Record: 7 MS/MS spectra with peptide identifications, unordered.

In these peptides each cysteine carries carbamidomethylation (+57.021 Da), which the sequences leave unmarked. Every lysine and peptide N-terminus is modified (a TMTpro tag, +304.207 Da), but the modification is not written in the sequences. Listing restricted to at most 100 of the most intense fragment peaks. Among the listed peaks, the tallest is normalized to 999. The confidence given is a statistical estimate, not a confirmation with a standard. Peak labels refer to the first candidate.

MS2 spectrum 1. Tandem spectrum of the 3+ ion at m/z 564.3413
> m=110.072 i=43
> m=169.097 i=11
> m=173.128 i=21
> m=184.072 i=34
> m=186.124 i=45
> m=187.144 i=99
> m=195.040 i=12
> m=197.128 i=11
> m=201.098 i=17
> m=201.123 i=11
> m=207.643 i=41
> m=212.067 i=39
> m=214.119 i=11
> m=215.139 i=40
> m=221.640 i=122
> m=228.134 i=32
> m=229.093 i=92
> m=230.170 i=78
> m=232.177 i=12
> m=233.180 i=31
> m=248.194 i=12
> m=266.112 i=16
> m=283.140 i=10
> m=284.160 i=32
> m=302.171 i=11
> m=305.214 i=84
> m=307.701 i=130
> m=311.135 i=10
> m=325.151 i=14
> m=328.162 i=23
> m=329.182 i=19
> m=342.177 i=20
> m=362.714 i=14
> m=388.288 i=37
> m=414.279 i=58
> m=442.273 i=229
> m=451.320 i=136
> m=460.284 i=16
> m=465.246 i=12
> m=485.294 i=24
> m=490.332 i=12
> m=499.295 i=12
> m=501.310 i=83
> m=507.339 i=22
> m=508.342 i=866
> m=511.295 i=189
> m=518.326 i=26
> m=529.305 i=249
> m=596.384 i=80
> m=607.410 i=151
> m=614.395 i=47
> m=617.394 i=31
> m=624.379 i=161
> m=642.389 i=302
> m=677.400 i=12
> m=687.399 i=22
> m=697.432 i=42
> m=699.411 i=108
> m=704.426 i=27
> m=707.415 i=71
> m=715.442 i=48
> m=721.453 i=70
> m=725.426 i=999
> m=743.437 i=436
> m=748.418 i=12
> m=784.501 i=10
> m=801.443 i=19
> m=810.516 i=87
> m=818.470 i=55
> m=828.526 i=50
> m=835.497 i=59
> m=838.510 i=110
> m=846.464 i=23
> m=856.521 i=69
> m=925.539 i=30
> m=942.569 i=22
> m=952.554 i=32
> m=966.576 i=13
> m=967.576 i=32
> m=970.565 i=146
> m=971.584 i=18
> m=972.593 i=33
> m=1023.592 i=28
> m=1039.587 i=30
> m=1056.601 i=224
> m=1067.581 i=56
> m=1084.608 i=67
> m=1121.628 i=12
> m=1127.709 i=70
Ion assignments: 451.320 y1 +K; 508.342 y2 +G; 607.410 y3 +V; 721.453 y4 +N; 835.497 y5 +N; 442.273 b1 +H; 221.640 b1(2+); 529.305 b2 +S; 642.389 b3 +L; 743.437 b4 +T; 856.521 b5 +I; 970.565 b6 +N; 1084.608 b7 +N; 490.332 y2-18; 704.426 y4-17; 818.470 y5-17; 511.295 b2-18; 624.379 b3-18; 725.426 b4-18; 838.510 b5-18; 952.554 b6-18; 1067.581 b7-17; 414.279 a1; 501.310 a2; 614.395 a3; 715.442 a4; 828.526 a5; 942.569 a6; 173.128 int(SL-28); 186.124 int(NV-28); 187.144 int(LT-28); 197.128 int(LT-18); 201.098 int(NN-28); 201.123 int(SL); 214.119 int(NV); 215.139 int(LT); 228.134 int(IN); 229.093 int(NN); 284.160 int(SLT-18); 302.171 int(SLT); 328.162 int(NNV); 329.182 int(TIN); 342.177 int(INN); 110.072 imm H; 305.214 intact tag
Top candidate: HSLTINNVGK (99%)
Mass error: -0.1 ppm; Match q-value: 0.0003

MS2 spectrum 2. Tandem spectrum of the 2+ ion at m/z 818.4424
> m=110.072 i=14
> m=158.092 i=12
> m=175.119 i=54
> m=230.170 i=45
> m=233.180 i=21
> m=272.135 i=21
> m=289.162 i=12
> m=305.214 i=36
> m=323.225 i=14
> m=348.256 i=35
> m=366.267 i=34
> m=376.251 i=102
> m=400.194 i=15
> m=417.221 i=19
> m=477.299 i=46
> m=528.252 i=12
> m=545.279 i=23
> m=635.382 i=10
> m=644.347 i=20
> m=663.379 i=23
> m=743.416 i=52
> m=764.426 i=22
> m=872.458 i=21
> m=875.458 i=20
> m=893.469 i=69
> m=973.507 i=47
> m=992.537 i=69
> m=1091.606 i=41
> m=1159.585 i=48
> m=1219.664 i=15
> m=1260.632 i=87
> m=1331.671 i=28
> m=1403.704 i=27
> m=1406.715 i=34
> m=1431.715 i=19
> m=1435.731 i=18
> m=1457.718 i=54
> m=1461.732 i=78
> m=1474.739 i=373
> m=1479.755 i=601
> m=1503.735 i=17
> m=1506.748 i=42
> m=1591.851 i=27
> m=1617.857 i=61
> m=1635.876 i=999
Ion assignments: 175.119 y1 +R; 289.162 y2 +N; 417.221 y3 +Q; 545.279 y4 +Q; 644.347 y5 +V; 743.416 y6 +V; 872.458 y7 +E; 973.507 y8 +T; 1159.585 y9 +W; 1260.632 y10 +T; 376.251 b1 +A; 477.299 b2 +T; 663.379 b3 +W; 764.426 b4 +T; 893.469 b5 +E; 992.537 b6 +V; 1091.606 b7 +V; 1219.664 b8 +Q; 158.092 y1-17; 272.135 y2-17; 400.194 y3-17; 528.252 y4-17; 875.458 b5-18; 348.256 a1; 635.382 a3; 1635.876 prec; 305.214 intact tag
Top candidate: ATWTEVVQQNR (99%)
Mass error: +0.1 ppm; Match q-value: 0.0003

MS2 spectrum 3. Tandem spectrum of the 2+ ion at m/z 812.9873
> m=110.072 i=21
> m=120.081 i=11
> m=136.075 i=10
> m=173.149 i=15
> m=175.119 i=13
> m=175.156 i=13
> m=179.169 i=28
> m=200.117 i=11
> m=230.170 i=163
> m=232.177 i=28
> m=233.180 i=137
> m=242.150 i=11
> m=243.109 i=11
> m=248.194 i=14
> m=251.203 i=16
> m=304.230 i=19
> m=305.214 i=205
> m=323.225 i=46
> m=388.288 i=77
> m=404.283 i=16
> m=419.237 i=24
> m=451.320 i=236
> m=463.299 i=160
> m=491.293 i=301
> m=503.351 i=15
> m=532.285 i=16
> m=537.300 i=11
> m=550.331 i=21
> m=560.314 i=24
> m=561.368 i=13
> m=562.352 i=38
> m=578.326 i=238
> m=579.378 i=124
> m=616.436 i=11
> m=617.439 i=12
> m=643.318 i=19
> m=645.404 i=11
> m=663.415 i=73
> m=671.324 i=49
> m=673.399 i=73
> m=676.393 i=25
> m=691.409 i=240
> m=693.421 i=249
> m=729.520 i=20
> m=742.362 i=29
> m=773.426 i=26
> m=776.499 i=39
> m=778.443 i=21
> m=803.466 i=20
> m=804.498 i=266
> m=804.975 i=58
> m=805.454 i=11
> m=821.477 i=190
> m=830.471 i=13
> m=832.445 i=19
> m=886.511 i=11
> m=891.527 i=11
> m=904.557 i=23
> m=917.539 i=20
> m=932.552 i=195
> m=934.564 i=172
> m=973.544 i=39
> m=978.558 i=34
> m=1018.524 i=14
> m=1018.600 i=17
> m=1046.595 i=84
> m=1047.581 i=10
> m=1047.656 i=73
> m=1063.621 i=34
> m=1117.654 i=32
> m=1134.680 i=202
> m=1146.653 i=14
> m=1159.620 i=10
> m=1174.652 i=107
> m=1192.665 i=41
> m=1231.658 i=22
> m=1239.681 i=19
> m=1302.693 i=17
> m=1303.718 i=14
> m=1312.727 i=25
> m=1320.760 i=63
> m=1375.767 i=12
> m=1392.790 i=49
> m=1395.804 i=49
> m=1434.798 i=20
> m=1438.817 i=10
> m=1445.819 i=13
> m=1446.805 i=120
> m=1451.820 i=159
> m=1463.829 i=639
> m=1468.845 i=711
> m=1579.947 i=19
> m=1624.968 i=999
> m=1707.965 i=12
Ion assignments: 451.320 y1 +K; 579.378 y2 +Q; 693.421 y3 +N; 821.477 y4 +Q; 934.564 y5 +L; 1047.656 y6 +L; 1134.680 y7 +S; 491.293 b1 +W; 578.326 b2 +S; 691.409 b3 +L; 804.498 b4 +L; 932.552 b5 +Q; 1046.595 b6 +N; 1174.652 b7 +Q; 561.368 y2-18; 562.352 y2-17; 676.393 y3-17; 803.466 y4-18; 917.539 y5-17; 1117.654 y7-17; 560.314 b2-18; 673.399 b3-18; 463.299 a1; 550.331 a2; 663.415 a3; 776.499 a4; 904.557 a5; 1018.600 a6; 1146.653 a7; 1624.968 prec; 242.150 int(LQ); 243.109 int(QN); 305.214 intact tag
Top candidate: WSLLQNQK (99%)
Mass error: +0.4 ppm; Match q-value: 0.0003

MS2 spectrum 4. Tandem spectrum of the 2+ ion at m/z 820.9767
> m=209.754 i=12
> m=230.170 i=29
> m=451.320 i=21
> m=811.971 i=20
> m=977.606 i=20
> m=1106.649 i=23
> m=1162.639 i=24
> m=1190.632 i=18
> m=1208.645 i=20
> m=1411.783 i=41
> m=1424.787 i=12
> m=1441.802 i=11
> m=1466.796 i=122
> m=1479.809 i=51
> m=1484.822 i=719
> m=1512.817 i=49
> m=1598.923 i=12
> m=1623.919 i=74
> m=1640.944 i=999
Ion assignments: 451.320 y1 +K; 977.606 y5; 1106.649 y6 +E; 1190.632 b7; 1162.639 a7; 811.971 prec-18(2+); 1640.944 prec
Top candidate: TEEREQIK (90%)
Mass error: -0.1 ppm; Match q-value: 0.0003

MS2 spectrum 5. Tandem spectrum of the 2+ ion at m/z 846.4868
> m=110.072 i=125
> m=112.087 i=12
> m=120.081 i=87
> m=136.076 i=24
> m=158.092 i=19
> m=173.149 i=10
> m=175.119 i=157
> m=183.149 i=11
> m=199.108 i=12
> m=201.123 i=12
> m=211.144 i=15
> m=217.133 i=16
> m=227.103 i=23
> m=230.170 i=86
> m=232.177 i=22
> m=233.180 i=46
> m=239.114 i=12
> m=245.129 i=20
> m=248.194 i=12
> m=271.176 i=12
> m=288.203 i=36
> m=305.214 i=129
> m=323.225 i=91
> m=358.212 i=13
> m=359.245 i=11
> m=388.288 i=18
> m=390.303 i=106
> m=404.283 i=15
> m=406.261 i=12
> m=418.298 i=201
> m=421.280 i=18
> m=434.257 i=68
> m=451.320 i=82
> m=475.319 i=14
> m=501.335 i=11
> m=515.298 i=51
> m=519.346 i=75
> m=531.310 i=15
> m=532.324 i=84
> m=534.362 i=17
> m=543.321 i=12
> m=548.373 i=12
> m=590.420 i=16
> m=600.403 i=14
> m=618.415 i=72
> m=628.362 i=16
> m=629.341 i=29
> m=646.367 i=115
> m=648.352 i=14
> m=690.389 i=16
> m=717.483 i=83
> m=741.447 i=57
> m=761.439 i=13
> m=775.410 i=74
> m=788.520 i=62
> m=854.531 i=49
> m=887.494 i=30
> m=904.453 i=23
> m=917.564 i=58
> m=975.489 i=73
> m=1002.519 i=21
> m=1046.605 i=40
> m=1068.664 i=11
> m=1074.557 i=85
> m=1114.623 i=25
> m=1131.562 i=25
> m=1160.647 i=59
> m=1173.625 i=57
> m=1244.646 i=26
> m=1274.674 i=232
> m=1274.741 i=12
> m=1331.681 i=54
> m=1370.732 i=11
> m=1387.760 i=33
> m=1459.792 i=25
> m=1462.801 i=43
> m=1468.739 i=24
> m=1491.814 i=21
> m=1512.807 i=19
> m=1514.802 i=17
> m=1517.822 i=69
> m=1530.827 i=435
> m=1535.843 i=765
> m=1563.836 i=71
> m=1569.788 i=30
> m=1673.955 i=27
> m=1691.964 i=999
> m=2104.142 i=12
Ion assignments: 175.119 y1 +R; 288.203 y2 +L; 532.324 y4 +PF; 646.367 y5 +N; 775.410 y6 +E; 904.453 y7 +E; 975.489 y8 +A; 1074.557 y9 +V; 1173.625 y10 +V; 1274.674 y11 +T; 418.298 b1 +I; 519.346 b2 +T; 618.415 b3 +V; 717.483 b4 +V; 788.520 b5 +A; 917.564 b6 +E; 1046.605 b7 +E; 1160.647 b8 +N; 158.092 y1-17; 271.176 y2-17; 515.298 y4-17; 629.341 y5-17; 501.335 b2-18; 600.403 b3-18; 390.303 a1; 590.420 a3; 1691.964 prec; 358.212 int(PFL); 112.087 imm R-17; 120.081 imm F; 305.214 intact tag
Top candidate: ITVVAEENPFLR (99%)
Mass error: +0.7 ppm; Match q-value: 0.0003

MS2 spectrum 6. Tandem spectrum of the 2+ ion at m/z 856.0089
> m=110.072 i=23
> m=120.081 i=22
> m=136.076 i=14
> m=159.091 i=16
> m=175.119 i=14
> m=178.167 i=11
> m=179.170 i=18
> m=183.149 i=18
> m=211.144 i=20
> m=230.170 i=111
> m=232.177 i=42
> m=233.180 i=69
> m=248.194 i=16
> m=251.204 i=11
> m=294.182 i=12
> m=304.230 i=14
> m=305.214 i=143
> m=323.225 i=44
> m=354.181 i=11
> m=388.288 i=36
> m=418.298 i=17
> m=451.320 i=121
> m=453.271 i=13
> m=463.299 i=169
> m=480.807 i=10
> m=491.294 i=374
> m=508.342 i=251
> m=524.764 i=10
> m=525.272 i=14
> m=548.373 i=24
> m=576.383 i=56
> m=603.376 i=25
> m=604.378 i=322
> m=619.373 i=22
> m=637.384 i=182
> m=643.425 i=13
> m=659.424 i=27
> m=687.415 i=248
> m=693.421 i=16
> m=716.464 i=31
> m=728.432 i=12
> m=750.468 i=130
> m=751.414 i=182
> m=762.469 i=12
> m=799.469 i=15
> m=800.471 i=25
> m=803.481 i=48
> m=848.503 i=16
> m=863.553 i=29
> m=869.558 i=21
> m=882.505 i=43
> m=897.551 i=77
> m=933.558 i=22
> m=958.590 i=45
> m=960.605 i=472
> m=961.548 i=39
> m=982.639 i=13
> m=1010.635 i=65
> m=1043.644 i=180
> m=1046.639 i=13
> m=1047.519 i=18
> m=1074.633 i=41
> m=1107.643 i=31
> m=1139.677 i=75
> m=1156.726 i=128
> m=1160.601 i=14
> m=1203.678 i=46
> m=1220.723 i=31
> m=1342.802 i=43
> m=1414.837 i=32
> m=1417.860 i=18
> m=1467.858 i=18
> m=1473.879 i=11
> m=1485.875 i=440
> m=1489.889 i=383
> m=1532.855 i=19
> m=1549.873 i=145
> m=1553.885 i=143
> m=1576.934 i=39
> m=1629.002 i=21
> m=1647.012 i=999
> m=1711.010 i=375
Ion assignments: 451.320 y1 +K; 508.342 y2 +G; 637.384 y3 +E; 750.468 y4 +L; 863.553 y5 +L; 960.605 y6 +P; 480.807 y6(2+); 1107.643 y7 +M(ox); 1220.723 y8 +L; 491.294 b1 +W; 604.378 b2 +L; 751.414 b3 +M(ox); 961.548 b5 +PL; 1074.633 b6 +L; 1203.678 b7 +E; 619.373 y3-18; 1043.644 y7-64; 1156.726 y8-64; 687.415 b3-64; 897.551 b5-64; 1010.635 b6-64; 1139.677 b7-64; 463.299 a1; 576.383 a2; 933.558 a5; 1046.639 a6; 1711.010 prec; 453.271 int(PLLE); 159.091 imm W; 305.214 intact tag
Top candidate: WLM(ox)PLLEGK (99%)
Mass error: -0.2 ppm; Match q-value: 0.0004

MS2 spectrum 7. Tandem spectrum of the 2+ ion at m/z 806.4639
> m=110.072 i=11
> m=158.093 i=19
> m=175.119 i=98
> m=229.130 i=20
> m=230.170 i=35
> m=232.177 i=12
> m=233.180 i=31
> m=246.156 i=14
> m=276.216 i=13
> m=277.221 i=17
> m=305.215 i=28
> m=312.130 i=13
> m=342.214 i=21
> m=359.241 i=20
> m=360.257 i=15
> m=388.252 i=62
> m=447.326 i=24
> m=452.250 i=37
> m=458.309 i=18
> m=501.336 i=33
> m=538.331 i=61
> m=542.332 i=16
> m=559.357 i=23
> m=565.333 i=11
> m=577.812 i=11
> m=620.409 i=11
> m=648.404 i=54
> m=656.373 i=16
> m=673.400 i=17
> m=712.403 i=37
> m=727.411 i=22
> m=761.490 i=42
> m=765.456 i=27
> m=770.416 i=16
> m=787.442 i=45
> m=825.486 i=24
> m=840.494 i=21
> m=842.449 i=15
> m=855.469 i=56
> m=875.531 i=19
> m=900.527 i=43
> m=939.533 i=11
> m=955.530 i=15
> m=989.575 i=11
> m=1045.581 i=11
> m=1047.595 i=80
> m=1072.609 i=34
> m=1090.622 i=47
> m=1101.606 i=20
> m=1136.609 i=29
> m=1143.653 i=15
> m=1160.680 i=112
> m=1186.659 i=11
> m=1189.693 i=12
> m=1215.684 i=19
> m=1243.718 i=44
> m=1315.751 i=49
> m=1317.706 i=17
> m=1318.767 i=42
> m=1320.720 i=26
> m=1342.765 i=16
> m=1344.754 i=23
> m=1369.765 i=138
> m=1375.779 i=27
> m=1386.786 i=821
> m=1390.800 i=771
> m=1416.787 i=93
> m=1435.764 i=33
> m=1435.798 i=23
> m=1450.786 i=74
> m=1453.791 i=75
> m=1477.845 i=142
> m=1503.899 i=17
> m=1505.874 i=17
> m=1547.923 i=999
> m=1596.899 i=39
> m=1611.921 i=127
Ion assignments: 175.119 y1 +R; 246.156 y2 +A; 359.241 y3 +L; 458.309 y4 +V; 559.357 y5 +T; 673.400 y6 +N; 787.442 y7 +N; 900.527 y8 +I; 1047.595 y9 +F; 1160.680 y10 +L; 452.250 b1 +M(ox); 565.333 b2 +L; 712.403 b3 +F; 825.486 b4 +I; 939.533 b5 +N; 158.093 y1-17; 229.130 y2-17; 342.214 y3-17; 542.332 y5-17; 656.373 y6-17; 770.416 y7-17; 1143.653 y10-17; 501.336 b2-64; 648.404 b3-64; 761.490 b4-64; 875.531 b5-64; 989.575 b6-64; 1090.622 b7-64; 1136.609 b7-18; 1189.693 b8-64; 1611.921 prec; 305.215 intact tag
Top candidate: M(ox)LFINNTVLAR (90%)
Mass error: -0.4 ppm; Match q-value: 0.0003

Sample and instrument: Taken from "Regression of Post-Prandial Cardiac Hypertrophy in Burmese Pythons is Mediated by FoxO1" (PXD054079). The sample was prepared from Python bivittatus. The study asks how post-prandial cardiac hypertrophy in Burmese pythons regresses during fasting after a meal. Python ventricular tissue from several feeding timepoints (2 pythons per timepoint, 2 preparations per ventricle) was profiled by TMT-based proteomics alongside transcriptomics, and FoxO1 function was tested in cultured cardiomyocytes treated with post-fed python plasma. For digestion, trypsin was used. The mass spectrometer was Q Exactive HF-X. Charge deconvolution was applied to those fragments whose charge was readable.